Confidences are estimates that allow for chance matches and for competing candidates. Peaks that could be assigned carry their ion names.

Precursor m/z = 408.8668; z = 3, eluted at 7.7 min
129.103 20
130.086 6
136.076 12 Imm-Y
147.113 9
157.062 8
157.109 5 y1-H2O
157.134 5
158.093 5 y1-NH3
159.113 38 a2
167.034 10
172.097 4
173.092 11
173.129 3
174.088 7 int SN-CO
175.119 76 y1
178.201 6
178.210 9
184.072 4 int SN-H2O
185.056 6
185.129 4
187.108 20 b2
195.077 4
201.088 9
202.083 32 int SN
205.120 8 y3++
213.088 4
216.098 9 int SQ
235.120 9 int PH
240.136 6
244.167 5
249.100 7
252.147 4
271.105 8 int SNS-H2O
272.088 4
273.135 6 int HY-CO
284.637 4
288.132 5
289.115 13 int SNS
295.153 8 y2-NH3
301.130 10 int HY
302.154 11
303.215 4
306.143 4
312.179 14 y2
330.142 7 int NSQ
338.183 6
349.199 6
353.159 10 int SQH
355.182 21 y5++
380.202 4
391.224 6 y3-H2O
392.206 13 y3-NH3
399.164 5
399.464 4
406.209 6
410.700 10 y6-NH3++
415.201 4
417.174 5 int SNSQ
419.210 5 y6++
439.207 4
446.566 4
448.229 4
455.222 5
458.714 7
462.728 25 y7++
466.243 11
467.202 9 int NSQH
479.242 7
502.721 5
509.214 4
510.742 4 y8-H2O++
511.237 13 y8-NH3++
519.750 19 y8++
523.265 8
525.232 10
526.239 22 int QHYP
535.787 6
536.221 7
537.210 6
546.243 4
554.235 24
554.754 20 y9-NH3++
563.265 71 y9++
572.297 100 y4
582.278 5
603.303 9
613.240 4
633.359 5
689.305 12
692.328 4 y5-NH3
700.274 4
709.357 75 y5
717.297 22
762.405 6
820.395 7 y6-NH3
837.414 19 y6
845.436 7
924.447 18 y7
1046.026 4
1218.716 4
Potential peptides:
1. VSNSQHYPHR (confidence 99%)
Theoretical neutral mass: 1223.5796 Da
Intensity explained: 65%
Protein: Histone-lysine N-methyltransferase SETD5 (SETD5, Q9C0A6)
Position in protein: 1408-1417
Protein's organism: Homo sapiens
Peptide ends: one end was not made by the enzyme
Order taken from the database: none

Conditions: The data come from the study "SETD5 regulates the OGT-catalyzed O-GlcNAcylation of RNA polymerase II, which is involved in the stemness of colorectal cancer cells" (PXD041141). This one is from Homo sapiens. The protease here was trypsin. Peptides were fragmented with HCD and the spectra were recorded on Orbitrap Fusion Lumos.